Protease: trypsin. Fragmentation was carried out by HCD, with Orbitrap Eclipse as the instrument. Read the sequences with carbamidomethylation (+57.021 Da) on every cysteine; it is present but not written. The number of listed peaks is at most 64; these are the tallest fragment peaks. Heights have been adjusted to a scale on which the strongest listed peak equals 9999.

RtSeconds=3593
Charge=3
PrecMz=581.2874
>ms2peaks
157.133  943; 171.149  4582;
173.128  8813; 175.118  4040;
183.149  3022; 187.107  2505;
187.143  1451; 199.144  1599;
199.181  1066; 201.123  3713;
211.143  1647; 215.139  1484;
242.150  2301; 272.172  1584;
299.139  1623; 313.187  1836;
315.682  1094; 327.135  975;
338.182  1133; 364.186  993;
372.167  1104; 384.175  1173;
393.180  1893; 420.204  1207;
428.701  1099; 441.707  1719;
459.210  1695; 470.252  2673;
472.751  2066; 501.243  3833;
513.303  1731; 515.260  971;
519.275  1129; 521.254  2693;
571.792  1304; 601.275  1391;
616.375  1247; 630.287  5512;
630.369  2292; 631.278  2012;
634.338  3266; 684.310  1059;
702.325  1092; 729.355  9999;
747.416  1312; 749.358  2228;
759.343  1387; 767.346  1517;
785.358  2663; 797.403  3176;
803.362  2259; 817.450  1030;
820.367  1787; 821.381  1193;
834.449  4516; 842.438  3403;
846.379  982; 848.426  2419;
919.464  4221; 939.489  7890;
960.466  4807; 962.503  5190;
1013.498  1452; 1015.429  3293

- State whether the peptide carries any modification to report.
  Nope.

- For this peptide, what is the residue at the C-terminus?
  The residue is arginine (R).

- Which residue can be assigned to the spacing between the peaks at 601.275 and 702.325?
  A gap of 101.050 fits threonine (T), residue mass 101.048.

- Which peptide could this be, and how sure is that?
  1) AYHTQTTPLVEYYR (99%)

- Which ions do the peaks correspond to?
  y1 +R: 175.118
y2 +Y: 338.182
y3 +Y: 501.243
y4 +E: 630.287
y5 +V: 729.355
y6 +L: 842.438
y7 +P: 939.489
y7^2: 470.252
b3 +AYH: 372.167
b5 +TQ: 601.275
b6 +T: 702.325
b7 +T: 803.362
b9 +PL: 1013.498
b6-H2O: 684.310
b7-H2O: 785.358
b7-H2O^2: 393.180
b8-H2O^2: 441.707

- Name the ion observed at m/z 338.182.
  The signal at m/z 338.182 is annotated y2: the last 2 residues (YR), charge 1+.